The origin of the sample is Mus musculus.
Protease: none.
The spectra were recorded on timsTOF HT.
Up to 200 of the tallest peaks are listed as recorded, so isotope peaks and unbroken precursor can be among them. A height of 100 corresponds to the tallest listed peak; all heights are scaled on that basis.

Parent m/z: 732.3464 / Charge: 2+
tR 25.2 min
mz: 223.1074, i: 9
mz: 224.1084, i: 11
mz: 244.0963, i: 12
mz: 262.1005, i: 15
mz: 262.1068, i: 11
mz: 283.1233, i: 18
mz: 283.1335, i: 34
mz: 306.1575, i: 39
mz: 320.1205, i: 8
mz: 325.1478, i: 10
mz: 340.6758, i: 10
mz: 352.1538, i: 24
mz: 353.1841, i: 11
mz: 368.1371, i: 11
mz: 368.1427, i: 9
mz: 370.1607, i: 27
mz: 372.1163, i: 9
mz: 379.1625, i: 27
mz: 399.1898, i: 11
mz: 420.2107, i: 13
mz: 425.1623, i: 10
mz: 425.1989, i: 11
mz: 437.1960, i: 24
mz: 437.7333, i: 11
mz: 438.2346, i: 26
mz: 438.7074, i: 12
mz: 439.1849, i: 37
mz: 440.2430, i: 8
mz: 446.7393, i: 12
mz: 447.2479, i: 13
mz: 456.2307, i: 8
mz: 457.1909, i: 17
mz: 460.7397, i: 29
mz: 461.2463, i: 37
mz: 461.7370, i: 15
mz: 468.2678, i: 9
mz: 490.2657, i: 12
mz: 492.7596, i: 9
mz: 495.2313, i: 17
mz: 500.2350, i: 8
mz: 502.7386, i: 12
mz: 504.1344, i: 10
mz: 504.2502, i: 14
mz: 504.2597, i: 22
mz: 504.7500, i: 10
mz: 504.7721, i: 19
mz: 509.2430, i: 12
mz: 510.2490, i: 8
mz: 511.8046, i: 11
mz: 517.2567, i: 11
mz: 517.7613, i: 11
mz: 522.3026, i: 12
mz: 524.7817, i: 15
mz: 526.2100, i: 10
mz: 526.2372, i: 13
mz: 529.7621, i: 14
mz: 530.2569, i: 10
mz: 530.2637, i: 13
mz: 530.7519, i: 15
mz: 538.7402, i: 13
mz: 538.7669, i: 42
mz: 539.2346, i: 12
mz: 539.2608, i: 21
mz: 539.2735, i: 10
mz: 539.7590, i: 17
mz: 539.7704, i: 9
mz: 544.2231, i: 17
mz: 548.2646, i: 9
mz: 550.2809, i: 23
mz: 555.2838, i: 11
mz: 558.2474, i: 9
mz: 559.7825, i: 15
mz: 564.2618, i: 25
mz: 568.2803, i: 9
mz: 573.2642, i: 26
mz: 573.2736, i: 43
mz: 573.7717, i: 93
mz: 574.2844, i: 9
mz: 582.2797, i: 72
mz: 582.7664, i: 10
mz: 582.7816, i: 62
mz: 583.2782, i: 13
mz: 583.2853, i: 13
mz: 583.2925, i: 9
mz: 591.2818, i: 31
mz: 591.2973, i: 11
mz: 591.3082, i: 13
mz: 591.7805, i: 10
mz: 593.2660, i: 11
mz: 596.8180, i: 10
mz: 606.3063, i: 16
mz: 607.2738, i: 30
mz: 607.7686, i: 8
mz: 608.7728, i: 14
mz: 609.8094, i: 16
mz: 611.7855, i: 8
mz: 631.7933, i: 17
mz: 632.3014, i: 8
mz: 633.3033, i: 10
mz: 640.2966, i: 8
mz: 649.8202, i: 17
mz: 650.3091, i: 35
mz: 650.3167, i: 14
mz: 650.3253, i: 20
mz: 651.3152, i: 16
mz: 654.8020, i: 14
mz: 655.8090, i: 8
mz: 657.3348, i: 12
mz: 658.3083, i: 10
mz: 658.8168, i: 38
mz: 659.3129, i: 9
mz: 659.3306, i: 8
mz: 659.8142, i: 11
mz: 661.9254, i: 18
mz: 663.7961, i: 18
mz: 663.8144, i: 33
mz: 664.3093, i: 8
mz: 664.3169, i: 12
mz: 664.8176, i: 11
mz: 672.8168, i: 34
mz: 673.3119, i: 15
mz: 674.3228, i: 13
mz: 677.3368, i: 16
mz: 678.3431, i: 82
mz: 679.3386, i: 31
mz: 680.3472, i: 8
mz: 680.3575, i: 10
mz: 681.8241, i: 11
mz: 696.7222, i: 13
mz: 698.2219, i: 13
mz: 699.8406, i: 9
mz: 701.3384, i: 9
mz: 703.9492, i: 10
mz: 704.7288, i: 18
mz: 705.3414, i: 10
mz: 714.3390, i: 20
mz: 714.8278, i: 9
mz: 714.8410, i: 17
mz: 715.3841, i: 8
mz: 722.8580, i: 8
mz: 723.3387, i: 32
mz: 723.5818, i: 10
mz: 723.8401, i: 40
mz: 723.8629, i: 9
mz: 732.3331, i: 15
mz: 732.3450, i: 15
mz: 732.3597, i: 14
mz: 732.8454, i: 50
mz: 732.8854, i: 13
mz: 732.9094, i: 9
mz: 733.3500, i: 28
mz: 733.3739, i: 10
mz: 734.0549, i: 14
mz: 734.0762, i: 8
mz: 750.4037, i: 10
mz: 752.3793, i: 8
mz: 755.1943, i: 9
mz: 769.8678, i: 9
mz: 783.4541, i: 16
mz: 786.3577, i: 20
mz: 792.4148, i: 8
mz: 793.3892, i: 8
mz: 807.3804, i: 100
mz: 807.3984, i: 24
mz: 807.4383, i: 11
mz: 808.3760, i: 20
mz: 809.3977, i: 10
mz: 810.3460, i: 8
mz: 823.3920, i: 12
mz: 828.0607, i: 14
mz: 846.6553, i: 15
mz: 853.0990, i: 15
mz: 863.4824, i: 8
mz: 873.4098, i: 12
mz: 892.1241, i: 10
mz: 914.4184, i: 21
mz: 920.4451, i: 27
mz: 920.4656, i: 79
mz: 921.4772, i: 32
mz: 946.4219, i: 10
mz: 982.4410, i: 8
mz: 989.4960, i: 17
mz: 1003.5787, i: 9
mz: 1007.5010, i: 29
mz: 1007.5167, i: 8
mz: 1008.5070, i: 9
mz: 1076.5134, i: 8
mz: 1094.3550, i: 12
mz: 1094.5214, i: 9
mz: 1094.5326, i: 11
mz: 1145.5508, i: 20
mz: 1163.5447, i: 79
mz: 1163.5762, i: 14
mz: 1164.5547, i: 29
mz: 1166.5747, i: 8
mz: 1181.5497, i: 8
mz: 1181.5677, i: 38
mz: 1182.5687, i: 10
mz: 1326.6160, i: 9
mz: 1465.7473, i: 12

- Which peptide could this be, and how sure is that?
  * PAHMLQEISSSYT (confidence 99%)

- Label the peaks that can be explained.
  y2 = 283.1335 | b3 = 306.1575 | y3-H2O = 352.1538 | y3 = 370.1607 | b4 = 437.1960 | y4-H2O = 439.1849 | y4 = 457.1909 | b8^2+ = 460.7397 | b9^2+ = 504.2502 | b9^2+ 13C = 504.7500 | internal HMLQ = 510.2490 | y5-H2O = 526.2100 | b10-H2O^2+ = 538.7669 | b10-NH3^2+ = 539.2608 | b10-H2O^2+ 13C = 539.2735 | b10-NH3^2+ 13C = 539.7590 | b10-H2O^2+ 13C2 = 539.7704 | y5 = 544.2231 | b5 = 550.2809 | b11-H2O^2+ = 582.2797 | b11-NH3^2+ = 582.7664 | b11-H2O^2+ 13C = 582.7816 | b11-H2O^2+ 13C2 = 583.2782 | b11-H2O^2+ 13C2 = 583.2853 | b11^2+ = 591.2818 | b11^2+ 13C = 591.7805 | b12-H2O^2+ = 663.8144 | b12-H2O^2+ 13C = 664.3169 | b12-H2O^2+ 13C2 = 664.8176 | b12^2+ = 672.8168 | b6 = 678.3431 | precursor-H2O^2+ = 723.3387 | precursor-NH3^2+ = 723.8401 | precursor^2+ = 732.3450 | y7 = 786.3577 | b7 = 807.3804 | y8 = 914.4184 | b8 = 920.4656 | b8 13C = 921.4772 | b9-H2O = 989.4960 | b9 = 1007.5010 | b9 13C = 1008.5070 | b10-H2O = 1076.5134 | b10 = 1094.5326 | b11-H2O = 1163.5447 | b11-H2O 13C = 1164.5547 | b11 = 1181.5677 | b11 13C = 1182.5687 | b12-H2O = 1326.6160

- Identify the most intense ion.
  m/z 807.3804, ion b7, the first 7 residues (PAHMLQE), charge 1+.

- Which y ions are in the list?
  y2, y3, y4, y5, y7 and y8.

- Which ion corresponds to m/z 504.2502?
  The peak at m/z 504.2502 is b9^2+: the first 9 residues (PAHMLQEIS), charge 2+.

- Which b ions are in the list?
  b3, b4, b5, b6, b7, b8, b9, b10, b11 and b12.